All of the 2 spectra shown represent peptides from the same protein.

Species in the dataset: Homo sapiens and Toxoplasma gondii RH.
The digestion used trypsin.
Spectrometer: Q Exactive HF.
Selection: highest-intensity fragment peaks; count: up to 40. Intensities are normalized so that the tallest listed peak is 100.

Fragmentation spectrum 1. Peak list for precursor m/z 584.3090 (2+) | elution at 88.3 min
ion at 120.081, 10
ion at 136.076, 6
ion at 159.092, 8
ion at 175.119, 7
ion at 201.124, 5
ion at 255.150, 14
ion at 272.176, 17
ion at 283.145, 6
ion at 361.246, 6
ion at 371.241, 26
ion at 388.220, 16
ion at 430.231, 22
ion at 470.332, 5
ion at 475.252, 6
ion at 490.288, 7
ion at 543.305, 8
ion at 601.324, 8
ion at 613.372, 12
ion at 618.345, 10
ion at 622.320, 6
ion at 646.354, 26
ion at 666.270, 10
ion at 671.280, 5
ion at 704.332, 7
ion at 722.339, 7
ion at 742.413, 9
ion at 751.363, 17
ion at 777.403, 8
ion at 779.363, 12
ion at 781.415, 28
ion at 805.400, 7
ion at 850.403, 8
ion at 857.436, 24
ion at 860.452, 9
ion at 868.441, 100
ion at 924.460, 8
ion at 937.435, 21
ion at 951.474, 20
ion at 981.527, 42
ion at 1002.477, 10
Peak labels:
  136.076 Imm-Y
  159.092 Imm-W
  272.176 a2
  361.246 y3
  490.288 y4
  601.324 y5-NH3
  618.345 y5
  781.415 y6
  868.441 y7
  981.527 y8
First choice: WLSYQETLK
Confidence: 0.99

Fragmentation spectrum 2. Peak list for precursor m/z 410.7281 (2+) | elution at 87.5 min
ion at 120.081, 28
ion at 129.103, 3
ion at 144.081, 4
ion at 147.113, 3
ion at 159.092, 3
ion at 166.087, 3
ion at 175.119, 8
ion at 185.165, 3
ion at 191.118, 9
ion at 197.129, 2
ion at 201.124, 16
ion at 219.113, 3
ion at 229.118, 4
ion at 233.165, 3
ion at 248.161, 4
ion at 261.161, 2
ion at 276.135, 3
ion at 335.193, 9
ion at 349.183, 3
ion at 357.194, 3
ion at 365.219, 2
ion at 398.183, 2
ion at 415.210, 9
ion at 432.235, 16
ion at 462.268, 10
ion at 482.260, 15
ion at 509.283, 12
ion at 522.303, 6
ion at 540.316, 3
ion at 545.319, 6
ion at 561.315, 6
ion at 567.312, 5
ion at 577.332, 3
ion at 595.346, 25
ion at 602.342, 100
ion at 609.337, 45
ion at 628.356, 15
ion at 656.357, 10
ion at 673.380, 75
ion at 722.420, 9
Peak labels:
  120.081 Imm-F
  159.092 Imm-W
  175.119 y1
  191.118 a2
  219.113 b2
  276.135 b3
  357.194 int GIW
  415.210 y3-NH3
  432.235 y3
  545.319 y4
  602.342 y5
  656.357 y6-NH3
  673.380 y6
First choice: FAGIWAR
Confidence: 0.99

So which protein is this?
AMP-binding enzyme domain-containing protein (BN1205_004020, B9QDD7, Toxoplasma gondii).

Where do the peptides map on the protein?
WLSYQETLK (198-206), FAGIWAR (238-244).

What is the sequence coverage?
16 of 793 amino acid residues (2%).